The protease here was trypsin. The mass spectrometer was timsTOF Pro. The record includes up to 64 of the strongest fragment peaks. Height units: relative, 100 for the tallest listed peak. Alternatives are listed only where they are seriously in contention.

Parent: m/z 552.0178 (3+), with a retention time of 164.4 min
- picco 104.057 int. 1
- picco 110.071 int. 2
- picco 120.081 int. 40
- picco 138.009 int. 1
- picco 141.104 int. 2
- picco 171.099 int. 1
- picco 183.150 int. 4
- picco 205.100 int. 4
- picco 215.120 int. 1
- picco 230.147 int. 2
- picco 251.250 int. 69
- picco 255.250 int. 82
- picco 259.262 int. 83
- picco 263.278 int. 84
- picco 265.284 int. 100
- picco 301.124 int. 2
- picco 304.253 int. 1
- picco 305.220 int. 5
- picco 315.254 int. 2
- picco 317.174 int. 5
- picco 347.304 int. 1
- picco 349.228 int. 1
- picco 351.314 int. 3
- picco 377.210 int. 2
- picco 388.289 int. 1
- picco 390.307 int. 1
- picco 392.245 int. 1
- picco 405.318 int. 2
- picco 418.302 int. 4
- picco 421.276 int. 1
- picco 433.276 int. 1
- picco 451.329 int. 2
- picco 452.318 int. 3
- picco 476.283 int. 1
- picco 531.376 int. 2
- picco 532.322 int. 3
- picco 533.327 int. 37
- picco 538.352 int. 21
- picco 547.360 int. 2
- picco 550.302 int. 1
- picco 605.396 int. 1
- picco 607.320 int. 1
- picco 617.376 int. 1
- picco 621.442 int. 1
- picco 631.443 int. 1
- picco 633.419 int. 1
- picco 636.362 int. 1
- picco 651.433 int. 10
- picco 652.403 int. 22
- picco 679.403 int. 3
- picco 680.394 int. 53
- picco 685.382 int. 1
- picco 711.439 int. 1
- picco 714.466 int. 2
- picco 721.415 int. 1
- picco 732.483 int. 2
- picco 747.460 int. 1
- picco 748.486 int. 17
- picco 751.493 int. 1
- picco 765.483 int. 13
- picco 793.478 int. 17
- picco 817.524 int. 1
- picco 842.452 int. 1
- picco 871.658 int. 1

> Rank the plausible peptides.
- [+304.2071]-LDFLIPLSK[+304.2071], probability 99%

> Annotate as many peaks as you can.
| m/z | ion |
|---|---|
| 538.352 | y2+ |
| 651.433 | y3+ |
| 748.486 | y4+ |
| 418.302 | b1+ |
| 533.327 | b2+ |
| 680.394 | b3+ |
| 793.478 | b4+ |
| 633.419 | y3-H2O+ |
| 390.307 | a1+ |
| 652.403 | a3+ |
| 765.483 | a4+ |
| 120.081 | imm. F |

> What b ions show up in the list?
b1, b2, b3 and b4.